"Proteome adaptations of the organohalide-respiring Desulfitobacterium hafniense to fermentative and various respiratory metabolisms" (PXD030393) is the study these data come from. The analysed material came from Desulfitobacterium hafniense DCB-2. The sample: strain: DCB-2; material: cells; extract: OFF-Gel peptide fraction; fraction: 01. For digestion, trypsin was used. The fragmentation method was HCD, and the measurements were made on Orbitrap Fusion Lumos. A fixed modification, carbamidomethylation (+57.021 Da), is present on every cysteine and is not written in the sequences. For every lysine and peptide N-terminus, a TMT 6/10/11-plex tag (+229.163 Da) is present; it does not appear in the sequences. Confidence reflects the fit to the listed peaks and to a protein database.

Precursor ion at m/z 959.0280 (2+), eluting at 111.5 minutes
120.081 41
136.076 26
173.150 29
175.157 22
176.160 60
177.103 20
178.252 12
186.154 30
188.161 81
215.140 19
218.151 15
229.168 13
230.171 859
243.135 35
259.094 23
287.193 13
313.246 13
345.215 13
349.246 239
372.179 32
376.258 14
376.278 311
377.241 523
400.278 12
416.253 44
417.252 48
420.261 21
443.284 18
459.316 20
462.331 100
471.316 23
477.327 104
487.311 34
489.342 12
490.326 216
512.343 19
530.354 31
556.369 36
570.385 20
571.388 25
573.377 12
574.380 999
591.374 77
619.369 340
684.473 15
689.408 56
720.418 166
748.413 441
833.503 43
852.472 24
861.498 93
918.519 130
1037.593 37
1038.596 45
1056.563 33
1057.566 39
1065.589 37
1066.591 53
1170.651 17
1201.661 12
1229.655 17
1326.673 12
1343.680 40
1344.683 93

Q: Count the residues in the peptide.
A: Its length is 12 residues.

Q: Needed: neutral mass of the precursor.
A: First m/z − 1.00728, then × 2: 1916.041 Da.

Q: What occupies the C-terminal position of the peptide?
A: K, lysine.

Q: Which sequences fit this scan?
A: FIEEIGFYDPTK
Confidence in the match: 0.99

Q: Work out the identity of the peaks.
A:
* 376.278 = y1
* 477.327 = y2
* 574.380 = y3
* 689.408 = y4
* 852.472 = y5
* 1056.563 = y7
* 377.241 = b1
* 490.326 = b2
* 619.369 = b3
* 748.413 = b4
* 861.498 = b5
* 918.519 = b6
* 1065.589 = b7
* 1343.680 = b9
* 459.316 = y2-H2O
* 556.369 = y3-H2O
* 349.246 = a1
* 462.331 = a2
* 591.374 = a3
* 720.418 = a4
* 833.503 = a5
* 1037.593 = a7
* 215.140 = internal IE-CO
* 243.135 = internal IE
* 259.094 = internal EE
* 372.179 = internal IEE
* 120.081 = imm F
* 136.076 = imm Y
* 230.171 = intact tag
* 1038.596 = a7 M+1
* 1057.566 = y7 M+1